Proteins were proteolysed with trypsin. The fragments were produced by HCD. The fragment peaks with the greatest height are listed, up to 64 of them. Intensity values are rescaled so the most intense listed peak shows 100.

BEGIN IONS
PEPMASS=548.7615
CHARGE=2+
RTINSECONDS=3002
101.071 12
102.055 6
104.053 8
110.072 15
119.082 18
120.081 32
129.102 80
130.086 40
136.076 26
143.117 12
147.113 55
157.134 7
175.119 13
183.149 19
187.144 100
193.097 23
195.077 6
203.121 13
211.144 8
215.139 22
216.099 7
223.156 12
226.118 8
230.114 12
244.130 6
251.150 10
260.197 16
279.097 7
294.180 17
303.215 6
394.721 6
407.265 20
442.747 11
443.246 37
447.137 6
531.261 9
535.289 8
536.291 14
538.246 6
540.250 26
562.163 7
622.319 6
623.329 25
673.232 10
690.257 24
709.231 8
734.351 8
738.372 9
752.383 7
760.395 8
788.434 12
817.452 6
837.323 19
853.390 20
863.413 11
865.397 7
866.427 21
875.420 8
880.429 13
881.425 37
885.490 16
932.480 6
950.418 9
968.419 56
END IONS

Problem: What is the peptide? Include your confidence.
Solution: KDDDTDFLK, confident, 99%

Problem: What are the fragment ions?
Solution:
F immonium: 120.081
y1-18: 129.102
y1-17: 130.086
y1: 147.113
b2-18: 226.118
b2: 244.130
y2: 260.197
y3: 407.265
int(DDDT): 447.137
prec-17^2: 540.250
y5: 623.329
b6-17: 673.232
b6: 690.257
y6: 738.372
b7: 837.323
y7: 853.390
b8: 950.418
y8: 968.419

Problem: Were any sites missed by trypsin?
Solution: Cleavage was missed after K1, for a total of 1.

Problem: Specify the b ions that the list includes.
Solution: b2, b6, b7 and b8.

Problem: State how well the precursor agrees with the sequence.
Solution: m/z (calc) = 548.7615; error = 0.0 ppm.

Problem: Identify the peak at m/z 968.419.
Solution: The m/z 968.419 peak is y8, meaning the last 8 residues (DDDTDFLK), charge 1+.